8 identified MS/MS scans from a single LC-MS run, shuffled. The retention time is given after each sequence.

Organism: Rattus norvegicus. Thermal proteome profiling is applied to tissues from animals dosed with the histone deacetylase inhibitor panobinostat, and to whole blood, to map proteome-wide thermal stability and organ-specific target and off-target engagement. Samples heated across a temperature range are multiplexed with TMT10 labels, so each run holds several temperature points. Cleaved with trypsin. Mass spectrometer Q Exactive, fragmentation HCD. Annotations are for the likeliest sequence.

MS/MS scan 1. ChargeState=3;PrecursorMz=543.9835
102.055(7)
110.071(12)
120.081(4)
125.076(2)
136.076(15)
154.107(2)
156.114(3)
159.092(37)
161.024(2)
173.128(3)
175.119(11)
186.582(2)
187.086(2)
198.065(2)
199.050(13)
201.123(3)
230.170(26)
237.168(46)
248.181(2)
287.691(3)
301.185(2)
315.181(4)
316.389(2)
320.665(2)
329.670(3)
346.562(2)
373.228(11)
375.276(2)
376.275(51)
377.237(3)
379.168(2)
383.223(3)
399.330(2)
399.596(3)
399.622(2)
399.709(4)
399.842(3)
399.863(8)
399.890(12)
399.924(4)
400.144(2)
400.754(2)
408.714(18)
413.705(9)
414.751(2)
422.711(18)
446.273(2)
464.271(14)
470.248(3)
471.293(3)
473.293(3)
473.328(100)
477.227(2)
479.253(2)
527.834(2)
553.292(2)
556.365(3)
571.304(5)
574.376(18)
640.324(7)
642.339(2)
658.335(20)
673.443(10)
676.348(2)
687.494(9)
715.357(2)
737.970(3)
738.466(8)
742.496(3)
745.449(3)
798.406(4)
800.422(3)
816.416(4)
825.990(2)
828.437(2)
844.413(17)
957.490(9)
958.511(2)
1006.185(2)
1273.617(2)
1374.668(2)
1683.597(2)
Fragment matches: 376.275 is y1, 473.328 is y2, 237.168 is y2²⁺, 574.376 is y3, 287.691 is y3²⁺, 673.443 is y4, 383.223 is b1, 571.304 is b3, 658.335 is b4, 329.670 is b4²⁺, 844.413 is b5, 422.711 is b5²⁺, 957.490 is b6, 479.253 is b6²⁺, 556.365 is y3-H2O, 553.292 is b3-H2O, 640.324 is b4-H2O, 320.665 is b4-H2O²⁺, 413.705 is b5-H2O²⁺, 470.248 is b6-H2O²⁺, 816.416 is a5, 173.128 is VT-CO internal, 201.123 is VT internal, 110.071 is Imm-H, 159.092 is Imm-W, 230.170 is tag ion
What it could be: {"[+229.1629]-H[+15.9949]TSSWLVTPK[+229.1629]": 0.90}
RT: 45.8 min

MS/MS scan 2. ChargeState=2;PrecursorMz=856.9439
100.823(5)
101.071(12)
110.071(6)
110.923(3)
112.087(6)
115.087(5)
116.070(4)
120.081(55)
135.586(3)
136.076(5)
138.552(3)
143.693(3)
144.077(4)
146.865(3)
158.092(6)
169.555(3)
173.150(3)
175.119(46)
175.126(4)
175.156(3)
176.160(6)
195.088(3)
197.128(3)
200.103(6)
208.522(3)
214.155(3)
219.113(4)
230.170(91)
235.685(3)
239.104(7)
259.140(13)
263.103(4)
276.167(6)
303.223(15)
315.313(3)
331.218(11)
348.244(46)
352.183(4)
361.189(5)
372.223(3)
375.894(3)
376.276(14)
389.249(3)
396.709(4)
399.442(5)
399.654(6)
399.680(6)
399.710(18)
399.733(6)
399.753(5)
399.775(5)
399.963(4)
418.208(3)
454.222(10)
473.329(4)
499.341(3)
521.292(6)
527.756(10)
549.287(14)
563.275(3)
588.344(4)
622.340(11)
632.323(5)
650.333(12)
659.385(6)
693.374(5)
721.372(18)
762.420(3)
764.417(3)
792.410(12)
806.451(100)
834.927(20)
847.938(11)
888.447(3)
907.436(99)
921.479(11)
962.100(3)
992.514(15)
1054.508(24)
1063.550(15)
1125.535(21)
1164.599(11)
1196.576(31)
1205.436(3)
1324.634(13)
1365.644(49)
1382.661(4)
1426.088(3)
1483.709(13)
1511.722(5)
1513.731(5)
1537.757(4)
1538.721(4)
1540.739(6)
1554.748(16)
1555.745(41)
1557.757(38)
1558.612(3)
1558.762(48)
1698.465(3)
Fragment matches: 175.119 is y1, 276.167 is y2, 389.249 is y3, 588.344 is y5, 659.385 is y6, 806.451 is y7, 921.479 is y8, 992.514 is y9, 1063.550 is y10, 1164.599 is y11, 1382.661 is y12, 331.218 is b1, 549.287 is b2, 650.333 is b3, 721.372 is b4, 792.410 is b5, 907.436 is b6, 1054.508 is b7, 1125.535 is b8, 1196.576 is b9, 1324.634 is b10, 158.092 is y1-NH3, 259.140 is y2-NH3, 372.223 is y3-NH3, 1365.644 is y12-NH3, 632.323 is b3-H2O, 303.223 is a1, 521.292 is a2, 622.340 is a3, 693.374 is a4, 764.417 is a5, 847.938 is p-H2O²⁺, 200.103 is AQ internal, 219.113 is FA internal, 263.103 is DF internal, 418.208 is FAAQ internal, 101.071 is Imm-Q, 112.087 is Imm-R-NH3, 120.081 is Imm-F, 230.170 is tag ion
What it could be: {"[+229.1629]-TW[+31.9898]TAADFAAQITR": 0.90}
RT: 53.0 min

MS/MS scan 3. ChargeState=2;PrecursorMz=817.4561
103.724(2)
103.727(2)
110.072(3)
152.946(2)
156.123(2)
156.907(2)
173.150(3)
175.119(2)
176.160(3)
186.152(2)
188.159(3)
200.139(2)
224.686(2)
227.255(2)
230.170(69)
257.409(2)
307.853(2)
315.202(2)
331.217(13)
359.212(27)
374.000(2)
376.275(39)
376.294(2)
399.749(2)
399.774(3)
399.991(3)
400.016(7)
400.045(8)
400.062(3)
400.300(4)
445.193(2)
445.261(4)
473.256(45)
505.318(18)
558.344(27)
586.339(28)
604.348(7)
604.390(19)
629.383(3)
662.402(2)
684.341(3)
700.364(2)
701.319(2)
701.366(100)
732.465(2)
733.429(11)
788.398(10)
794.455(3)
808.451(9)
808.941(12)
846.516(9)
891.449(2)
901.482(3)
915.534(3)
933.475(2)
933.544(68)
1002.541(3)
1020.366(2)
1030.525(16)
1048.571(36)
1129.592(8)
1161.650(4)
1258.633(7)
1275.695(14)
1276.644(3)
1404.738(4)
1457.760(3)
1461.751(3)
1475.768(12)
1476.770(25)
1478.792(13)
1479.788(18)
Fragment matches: 376.275 is y1, 505.318 is y2, 604.390 is y3, 733.429 is y4, 846.516 is y5, 933.544 is y6, 1048.571 is y7, 1161.650 is y8, 1275.695 is y9, 359.212 is b1, 473.256 is b2, 586.339 is b3, 701.366 is b4, 788.398 is b5, 901.482 is b6, 1030.525 is b7, 1129.592 is b8, 1258.633 is b9, 915.534 is y6-H2O, 684.341 is b4-NH3, 331.217 is a1, 445.261 is a2, 558.344 is a3, 808.451 is p-H2O²⁺, 808.941 is p-NH3²⁺, 445.193 is N[+0.9840]SLE internal, 230.170 is tag ion
What it could be: {"[+229.1629]-ENIN[+0.9840]SLEVEK[+229.1629]": 0.99}
RT: 40.4 min

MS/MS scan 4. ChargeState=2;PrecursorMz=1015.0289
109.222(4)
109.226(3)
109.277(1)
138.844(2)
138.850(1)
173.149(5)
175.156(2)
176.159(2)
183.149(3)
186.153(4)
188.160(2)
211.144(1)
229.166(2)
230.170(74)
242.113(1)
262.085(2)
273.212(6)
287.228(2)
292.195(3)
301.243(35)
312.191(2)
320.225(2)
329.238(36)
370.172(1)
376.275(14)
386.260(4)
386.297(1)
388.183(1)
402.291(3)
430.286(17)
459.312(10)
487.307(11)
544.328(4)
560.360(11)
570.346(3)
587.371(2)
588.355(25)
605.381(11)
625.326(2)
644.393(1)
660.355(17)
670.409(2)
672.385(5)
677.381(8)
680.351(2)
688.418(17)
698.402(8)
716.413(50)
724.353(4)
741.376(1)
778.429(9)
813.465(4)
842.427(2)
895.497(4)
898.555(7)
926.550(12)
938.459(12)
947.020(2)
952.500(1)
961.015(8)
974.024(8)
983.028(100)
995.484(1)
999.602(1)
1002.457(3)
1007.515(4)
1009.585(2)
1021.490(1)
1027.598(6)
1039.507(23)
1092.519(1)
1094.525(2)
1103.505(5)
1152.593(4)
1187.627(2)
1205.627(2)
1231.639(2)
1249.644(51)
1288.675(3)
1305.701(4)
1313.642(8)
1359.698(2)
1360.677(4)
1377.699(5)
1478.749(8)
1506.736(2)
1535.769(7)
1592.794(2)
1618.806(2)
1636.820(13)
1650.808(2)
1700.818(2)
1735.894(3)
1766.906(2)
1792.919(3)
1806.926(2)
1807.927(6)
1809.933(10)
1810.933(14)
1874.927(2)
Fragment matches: 376.275 is y1, 741.376 is y3, 842.427 is y4, 1002.457 is y5, 1103.505 is y6, 1313.642 is y8, 1700.818 is y12, 329.238 is b1, 430.286 is b2, 487.307 is b3, 588.355 is b4, 716.413 is b5, 813.465 is b6, 926.550 is b7, 1027.598 is b8, 1187.627 is b9, 1288.675 is b10, 1506.736 is b11, 677.381 is y3-CH4SO, 724.353 is y3-NH3, 778.429 is y4-CH4SO, 938.459 is y5-CH4SO, 1039.507 is y6-CH4SO, 1152.593 is y7-CH4SO, 1249.644 is y8-CH4SO, 1377.699 is y9-CH4SO, 1535.769 is y11-CH4SO, 1636.820 is y12-CH4SO, 570.346 is b4-H2O, 698.402 is b5-H2O, 1009.585 is b8-H2O, 301.243 is a1, 402.291 is a2, 459.312 is a3, 560.360 is a4, 688.418 is a5, 898.555 is a7, 999.602 is a8, 1478.749 is a11, 983.028 is p-CH4SO²⁺, 312.191 is PIT internal, 388.183 is TGTQ internal, 230.170 is tag ion
What it could be: {"[+229.1629]-VTGTQPITC[+57.0215]TW[+31.9898]M[+15.9949]K[+229.1629]": 0.90}
RT: 42.7 min

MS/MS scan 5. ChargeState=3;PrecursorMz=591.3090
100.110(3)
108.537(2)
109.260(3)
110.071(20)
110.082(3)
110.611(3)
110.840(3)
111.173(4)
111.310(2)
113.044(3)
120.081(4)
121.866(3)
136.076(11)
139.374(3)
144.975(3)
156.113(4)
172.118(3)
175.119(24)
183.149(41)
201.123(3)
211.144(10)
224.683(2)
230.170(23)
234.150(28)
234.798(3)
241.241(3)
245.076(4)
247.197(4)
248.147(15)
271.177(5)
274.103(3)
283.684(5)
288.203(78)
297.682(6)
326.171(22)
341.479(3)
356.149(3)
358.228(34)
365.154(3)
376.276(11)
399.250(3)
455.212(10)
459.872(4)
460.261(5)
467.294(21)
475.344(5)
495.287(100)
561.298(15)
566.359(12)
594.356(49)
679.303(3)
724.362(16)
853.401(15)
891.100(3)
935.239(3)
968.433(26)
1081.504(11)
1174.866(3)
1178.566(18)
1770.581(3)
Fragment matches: 175.119 is y1, 288.203 is y2, 561.298 is y5, 724.362 is y6, 853.401 is y7, 968.433 is y8, 1178.566 is y10, 358.228 is b1, 495.287 is b2, 248.147 is b2²⁺, 594.356 is b3, 297.682 is b3²⁺, 460.261 is b6²⁺, 271.177 is y2-NH3, 467.294 is a2, 566.359 is a3, 183.149 is PL-CO internal, 211.144 is PL internal, 245.076 is DE internal, 274.103 is SAN[+0.9840] internal, 326.171 is PLD internal, 455.212 is PLDE internal, 110.071 is Imm-H, 136.076 is Imm-Y, 230.170 is tag ion
What it could be: {"[+229.1629]-QHVPLDEYSAN[+0.9840]LR": 0.99}
RT: 38.0 min

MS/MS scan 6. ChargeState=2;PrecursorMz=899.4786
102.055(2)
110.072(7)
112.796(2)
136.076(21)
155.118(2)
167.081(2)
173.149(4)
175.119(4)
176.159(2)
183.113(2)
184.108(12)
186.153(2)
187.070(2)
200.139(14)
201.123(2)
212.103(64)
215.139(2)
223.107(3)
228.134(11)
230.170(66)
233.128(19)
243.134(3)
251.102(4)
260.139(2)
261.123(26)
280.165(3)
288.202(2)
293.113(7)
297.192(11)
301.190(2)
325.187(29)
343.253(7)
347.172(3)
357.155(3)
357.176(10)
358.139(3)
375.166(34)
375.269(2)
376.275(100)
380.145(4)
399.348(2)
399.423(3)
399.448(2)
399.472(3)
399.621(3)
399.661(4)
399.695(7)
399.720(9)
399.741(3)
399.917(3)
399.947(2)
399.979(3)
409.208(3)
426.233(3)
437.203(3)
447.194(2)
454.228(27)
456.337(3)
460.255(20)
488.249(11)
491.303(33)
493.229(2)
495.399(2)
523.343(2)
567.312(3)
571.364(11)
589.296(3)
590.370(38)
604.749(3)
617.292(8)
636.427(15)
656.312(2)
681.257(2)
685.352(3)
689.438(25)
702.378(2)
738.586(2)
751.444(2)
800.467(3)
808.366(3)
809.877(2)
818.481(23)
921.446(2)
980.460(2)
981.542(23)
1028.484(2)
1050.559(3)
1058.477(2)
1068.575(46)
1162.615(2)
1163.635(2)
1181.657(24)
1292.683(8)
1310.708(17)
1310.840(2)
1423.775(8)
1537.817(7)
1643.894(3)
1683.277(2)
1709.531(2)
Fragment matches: 376.275 is y1, 491.303 is y2, 590.370 is y3, 689.438 is y4, 818.481 is y5, 981.542 is y6, 1068.575 is y7, 1181.657 is y8, 1310.708 is y9, 1423.775 is y10, 1537.817 is y11, 261.123 is b2, 375.166 is b3, 488.249 is b4, 617.292 is b5, 800.467 is y5-H2O, 1050.559 is y7-H2O, 1292.683 is y9-H2O, 357.155 is b3-H2O, 358.139 is b3-NH3, 233.128 is a2, 347.172 is a3, 460.255 is a4, 589.296 is a5, 183.113 is LS-H2O internal, 184.108 is PN-CO internal, 200.139 is NI-CO internal, 201.123 is LS internal, 212.103 is PN internal, 215.139 is IE-CO internal, 223.107 is SY-CO internal, 228.134 is NI internal, 243.134 is IE internal, 251.102 is SY internal, 293.113 is YE internal, 325.187 is PNI internal, 357.176 is NIE internal, 380.145 is SYE internal, 454.228 is PNIE internal, 493.229 is ELSY internal, 567.312 is PNIEL internal, 102.055 is Imm-E, 136.076 is Imm-Y, 230.170 is tag ion
What it could be: {"YPNIELSYEVVDK[+229.1629]": 0.99}
RT: 52.0 min

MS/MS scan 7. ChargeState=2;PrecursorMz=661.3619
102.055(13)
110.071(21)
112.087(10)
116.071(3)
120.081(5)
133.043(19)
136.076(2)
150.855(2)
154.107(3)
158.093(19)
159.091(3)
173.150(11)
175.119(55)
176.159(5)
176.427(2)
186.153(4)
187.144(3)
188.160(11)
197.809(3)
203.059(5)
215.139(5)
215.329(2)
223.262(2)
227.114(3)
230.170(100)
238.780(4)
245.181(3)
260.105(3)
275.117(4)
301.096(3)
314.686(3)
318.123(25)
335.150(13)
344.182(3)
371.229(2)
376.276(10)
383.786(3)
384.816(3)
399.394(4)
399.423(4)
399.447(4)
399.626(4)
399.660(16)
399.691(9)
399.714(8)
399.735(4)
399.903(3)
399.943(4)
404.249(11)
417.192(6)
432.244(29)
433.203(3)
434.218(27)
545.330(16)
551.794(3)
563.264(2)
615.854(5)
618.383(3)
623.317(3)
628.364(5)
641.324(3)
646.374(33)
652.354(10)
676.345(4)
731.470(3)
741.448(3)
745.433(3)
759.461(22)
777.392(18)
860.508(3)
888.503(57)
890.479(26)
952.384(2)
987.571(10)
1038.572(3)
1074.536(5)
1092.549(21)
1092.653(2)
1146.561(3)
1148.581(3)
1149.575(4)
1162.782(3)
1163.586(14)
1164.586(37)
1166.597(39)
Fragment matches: 175.119 is y1, 335.150 is y2, 434.218 is y3, 563.264 is y4, 676.345 is y5, 777.392 is y6, 890.479 is y7, 432.244 is b1, 545.330 is b2, 646.374 is b3, 759.461 is b4, 888.503 is b5, 987.571 is b6, 158.093 is y1-NH3, 318.123 is y2-NH3, 417.192 is y3-NH3, 628.364 is b3-H2O, 741.448 is b4-H2O, 404.249 is a1, 618.383 is a3, 731.470 is a4, 860.508 is a5, 652.354 is p-H2O²⁺, 187.144 is LT-CO internal, 215.139 is LT internal, 260.105 is VC[+57.0215] internal, 344.182 is TLE internal, 102.055 is Imm-E, 112.087 is Imm-R-NH3, 133.043 is Imm-C(cam), 159.091 is Imm-W, 230.170 is tag ion
What it could be: {"[+229.1629]-W[+15.9949]LTLEVC[+57.0215]R": 0.90}
RT: 53.4 min

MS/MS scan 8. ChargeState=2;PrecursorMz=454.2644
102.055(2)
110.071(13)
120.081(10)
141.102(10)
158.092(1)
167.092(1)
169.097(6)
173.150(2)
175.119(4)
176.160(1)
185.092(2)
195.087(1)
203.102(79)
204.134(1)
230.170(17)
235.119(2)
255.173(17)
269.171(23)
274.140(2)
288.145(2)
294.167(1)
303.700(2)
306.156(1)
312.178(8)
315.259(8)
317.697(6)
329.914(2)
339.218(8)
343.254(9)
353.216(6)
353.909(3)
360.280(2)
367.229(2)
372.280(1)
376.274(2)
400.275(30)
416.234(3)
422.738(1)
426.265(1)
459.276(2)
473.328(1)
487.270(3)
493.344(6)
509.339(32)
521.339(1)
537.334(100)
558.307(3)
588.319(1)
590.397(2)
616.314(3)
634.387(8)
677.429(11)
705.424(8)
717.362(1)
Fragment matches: 203.102 is y2, 274.140 is y3, 343.254 is b1, 400.275 is b2, 537.334 is b3, 634.387 is b4, 317.697 is b4²⁺, 705.424 is b5, 353.216 is b5²⁺, 185.092 is y2-H2O, 315.259 is a1, 372.280 is a2, 509.339 is a3, 677.429 is a5, 141.102 is PA-CO internal, 167.092 is GH-CO internal, 169.097 is PA internal, 195.087 is GH internal, 235.119 is HP internal, 306.156 is HPA internal, 110.071 is Imm-H, 230.170 is tag ion
What it could be: {"[+229.1629]-IGHPAPS": 0.90}
RT: 22.1 min